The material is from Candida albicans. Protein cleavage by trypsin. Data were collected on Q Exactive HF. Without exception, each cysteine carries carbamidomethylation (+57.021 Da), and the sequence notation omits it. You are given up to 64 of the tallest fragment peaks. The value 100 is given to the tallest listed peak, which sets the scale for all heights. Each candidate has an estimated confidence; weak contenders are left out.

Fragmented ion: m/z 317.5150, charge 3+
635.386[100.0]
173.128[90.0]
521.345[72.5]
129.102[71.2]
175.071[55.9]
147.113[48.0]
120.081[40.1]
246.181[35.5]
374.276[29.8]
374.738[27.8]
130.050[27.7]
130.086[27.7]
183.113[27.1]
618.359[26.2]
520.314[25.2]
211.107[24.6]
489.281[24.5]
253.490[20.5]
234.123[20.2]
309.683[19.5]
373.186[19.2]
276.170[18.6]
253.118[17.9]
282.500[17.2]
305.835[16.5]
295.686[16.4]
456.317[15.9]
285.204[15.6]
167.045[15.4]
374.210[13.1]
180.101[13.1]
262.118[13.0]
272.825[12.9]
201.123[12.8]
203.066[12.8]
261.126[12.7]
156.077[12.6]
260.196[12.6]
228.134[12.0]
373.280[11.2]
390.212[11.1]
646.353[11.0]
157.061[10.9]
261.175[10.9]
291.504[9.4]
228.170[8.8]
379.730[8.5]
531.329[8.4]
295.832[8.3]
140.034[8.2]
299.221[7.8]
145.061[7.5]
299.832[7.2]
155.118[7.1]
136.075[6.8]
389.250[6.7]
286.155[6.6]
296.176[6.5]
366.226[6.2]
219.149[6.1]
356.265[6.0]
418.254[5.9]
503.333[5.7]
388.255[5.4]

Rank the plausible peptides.
DSLNFKVK, confident

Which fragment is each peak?
147.11 y1 | 246.18 y2 | 374.28 y3 | 521.35 y4 | 261.18 y4²⁺ | 635.39 y5 | 374.74 y6²⁺ | 418.25 y7²⁺ | 203.07 b2 | 129.10 y1-H2O | 130.09 y1-NH3 | 228.17 y2-H2O | 356.27 y3-H2O | 503.33 y4-H2O | 618.36 y5-NH3 | 309.68 y5-NH3²⁺ | 366.23 y6-NH3²⁺ | 175.07 a2 | 173.13 int SL-CO | 183.11 int SL-H2O | 201.12 int SL | 228.13 int LN | 234.12 int NF-CO | 262.12 int NF | 276.17 int FK | 390.21 int NFK | 489.28 int NFKV | 120.08 immonium F

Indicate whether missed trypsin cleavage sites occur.
missed=1; after K6.

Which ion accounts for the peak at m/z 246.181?
The peak at m/z 246.181 is assigned to y2, which represents the last 2 residues (VK), charge 1+.

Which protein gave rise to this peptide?
Secreted beta-glucosidase SUN41 (SUN41, Q59NP5), residues 368 to 375.